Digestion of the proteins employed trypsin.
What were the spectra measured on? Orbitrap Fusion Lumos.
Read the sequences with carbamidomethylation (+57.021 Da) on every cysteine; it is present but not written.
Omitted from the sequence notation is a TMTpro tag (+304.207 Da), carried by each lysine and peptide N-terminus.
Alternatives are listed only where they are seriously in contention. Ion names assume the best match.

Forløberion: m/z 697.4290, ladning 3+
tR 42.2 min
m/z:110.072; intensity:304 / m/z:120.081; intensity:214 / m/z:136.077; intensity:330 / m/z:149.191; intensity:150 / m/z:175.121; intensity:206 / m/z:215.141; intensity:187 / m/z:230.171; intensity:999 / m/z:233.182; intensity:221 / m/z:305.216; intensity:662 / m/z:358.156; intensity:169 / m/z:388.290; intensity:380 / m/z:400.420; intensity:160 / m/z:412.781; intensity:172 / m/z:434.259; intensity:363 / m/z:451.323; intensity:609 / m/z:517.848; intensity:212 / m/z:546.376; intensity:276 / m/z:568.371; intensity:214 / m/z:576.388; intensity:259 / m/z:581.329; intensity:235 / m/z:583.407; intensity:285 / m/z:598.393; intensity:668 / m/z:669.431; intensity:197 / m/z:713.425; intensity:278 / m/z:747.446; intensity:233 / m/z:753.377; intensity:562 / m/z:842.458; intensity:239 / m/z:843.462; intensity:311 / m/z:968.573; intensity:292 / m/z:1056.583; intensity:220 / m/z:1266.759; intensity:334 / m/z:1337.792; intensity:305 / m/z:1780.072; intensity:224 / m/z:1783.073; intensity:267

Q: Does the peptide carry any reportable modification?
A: Modifications to report: none.

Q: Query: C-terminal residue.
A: It is lysine (K).

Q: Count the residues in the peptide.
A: The peptide has 10 residues.

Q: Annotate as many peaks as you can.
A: 120.081: F immonium, 305.216: cleaved tag, 412.781: b2++, 451.323: y1, 517.848: b4++, 568.371: b5++, 598.393: y2, 713.425: y3, 842.458: y4, 1056.583: y6

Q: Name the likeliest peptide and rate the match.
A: KSPLTLEDFK (confidence 99%)

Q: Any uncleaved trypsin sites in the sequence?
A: The peptide has 1, after K1.

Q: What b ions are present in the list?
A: b2, b4 and b5.